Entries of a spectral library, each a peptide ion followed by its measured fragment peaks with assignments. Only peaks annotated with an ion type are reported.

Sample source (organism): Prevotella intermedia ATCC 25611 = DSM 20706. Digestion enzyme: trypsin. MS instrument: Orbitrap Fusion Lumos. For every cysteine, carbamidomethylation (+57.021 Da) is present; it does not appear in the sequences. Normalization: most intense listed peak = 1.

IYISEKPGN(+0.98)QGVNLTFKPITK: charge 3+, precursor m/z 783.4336
{129.102, 0.364} = y1-H2O+
{136.075, 0.416} = immonium Y
{147.113, 0.053} = y1+
{240.134, 0.097} = EK-H2O internal
{248.160, 0.169} = y2+
{249.160, 1.000} = a2+
{258.145, 0.054} = EK internal
{276.170, 0.057} = FK internal
{277.155, 0.750} = b2+
{312.192, 0.073} = PIT internal
{345.177, 0.079} = SEK internal
{390.239, 0.068} = b3+
{417.758, 0.043} = y7++
{440.287, 0.056} = y4-H2O+
{458.297, 0.622} = y4+
{531.321, 0.054} = y9++
{586.392, 0.133} = y5+
{733.461, 0.163} = y6+
{798.941, 0.055} = y15-H2O++
{799.437, 0.079} = y15-NH3++
{807.947, 0.349} = y15++
{834.508, 0.330} = y7+
{871.995, 0.135} = y16++
{936.514, 0.069} = y17++
{947.593, 0.118} = y8+
{971.523, 0.065} = y18-NH3++
{980.032, 0.286} = y18++
{1027.567, 0.053} = y19-H2O++
{1028.065, 0.097} = y19-NH3++
{1036.574, 0.341} = y19++
{1061.636, 0.284} = y9+
{1109.596, 0.043} = y20-NH3++
{1118.105, 0.137} = y20++
{1188.588, 0.076} = b11+
{1217.724, 0.063} = y11+
{1345.786, 0.055} = y12+
{1401.696, 0.042} = b13+
{1614.881, 0.282} = y15+
Confidence: 95%

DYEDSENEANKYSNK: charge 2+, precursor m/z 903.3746
{102.054, 0.034} = immonium E
{129.102, 0.159} = y1-H2O+
{130.086, 0.044} = y1-NH3+
{136.075, 0.104} = immonium Y
{147.112, 0.086} = y1+
{199.071, 0.026} = SE-H2O internal
{217.081, 0.030} = SE internal
{243.145, 0.039} = y2-H2O+
{244.092, 0.043} = EN internal
{244.128, 0.046} = y2-NH3+
{245.076, 0.051} = ED internal
{251.102, 1.000} = a2+
{261.155, 0.137} = y2+
{279.097, 0.354} = b2+
{293.112, 0.059} = YE internal
{314.098, 0.078} = EDS-H2O internal
{331.124, 0.024} = SEN internal
{332.108, 0.040} = EDS internal
{348.187, 0.263} = y3+
{390.129, 0.026} = b3-H2O+
{408.139, 0.125} = b3+
{493.240, 0.036} = y4-H2O+
{505.156, 0.028} = b4-H2O+
{511.250, 0.213} = y4+
{523.166, 0.086} = b4+
{592.186, 0.026} = b5-H2O+
{610.197, 0.041} = b5+
{639.345, 0.114} = y5+
{642.295, 0.049} = y11++
{642.797, 0.053} = y11++ M+1
{699.809, 0.054} = y12++
{721.229, 0.035} = b6-H2O+
{736.361, 0.038} = y6-NH3+
{753.387, 0.114} = y6+
{755.323, 0.026} = y13-H2O++
{755.822, 0.051} = y13-NH3++
{764.329, 0.084} = y13++
{807.396, 0.047} = y7-NH3+
{824.424, 0.158} = y7+
{845.861, 0.049} = y14++
{894.370, 0.040} = precursor-H2O++
{894.865, 0.076} = precursor-NH3++
{953.466, 0.107} = y8+
{982.325, 0.047} = b8+
{1050.482, 0.064} = y9-NH3+
{1067.508, 0.200} = y9+
{1179.531, 0.044} = y10-NH3+
{1196.549, 0.090} = y10+
{1266.559, 0.047} = y11-NH3+
{1283.580, 0.128} = y11+
{1380.599, 0.024} = y12-H2O+
{1381.583, 0.080} = y12-NH3+
{1398.608, 0.151} = y12+
{1458.568, 0.041} = b12+
{1459.560, 0.047} = b12+ M+1
{1510.628, 0.040} = y13-NH3+
{1527.640, 0.061} = y13+
Confidence: 99%